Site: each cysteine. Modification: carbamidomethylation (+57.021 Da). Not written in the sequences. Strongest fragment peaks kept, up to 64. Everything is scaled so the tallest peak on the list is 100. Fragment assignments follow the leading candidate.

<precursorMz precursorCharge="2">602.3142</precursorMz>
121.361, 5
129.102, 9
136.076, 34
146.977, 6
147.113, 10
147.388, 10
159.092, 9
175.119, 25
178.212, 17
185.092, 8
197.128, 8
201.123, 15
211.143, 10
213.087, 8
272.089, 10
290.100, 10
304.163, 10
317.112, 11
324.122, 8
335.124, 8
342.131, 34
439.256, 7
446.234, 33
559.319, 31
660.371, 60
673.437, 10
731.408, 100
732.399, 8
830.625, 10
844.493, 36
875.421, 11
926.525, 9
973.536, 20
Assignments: 175.119 [y1], 304.163 [y2], 446.234 [y4], 559.319 [y5], 660.371 [y6], 731.408 [y7], 844.493 [y8], 973.536 [y9], 213.087 [b2-H2O], 342.131 [b3-H2O]
Best candidate: ETELATLAAER
Confidence in the match: 99%
Mods: none
Theoretical neutral mass: 1202.6143 Da
Share of listed intensity explained: 59%
Residues whose order the peaks leave open: E1-T2

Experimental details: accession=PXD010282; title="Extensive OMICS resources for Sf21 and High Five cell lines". Species in the dataset: Spodoptera frugiperda and Trichoplusia ni. Recorded for this sample: strain: High Five; material: cells; extract: tryptic peptides, high pH reversed-phase prefractionated; method: MaxQuant Andromeda peak list, HCD FTMS. Protease used: trypsin. Processing: isotope clusters collapsed and converted to charge 1; other peaks left as measured.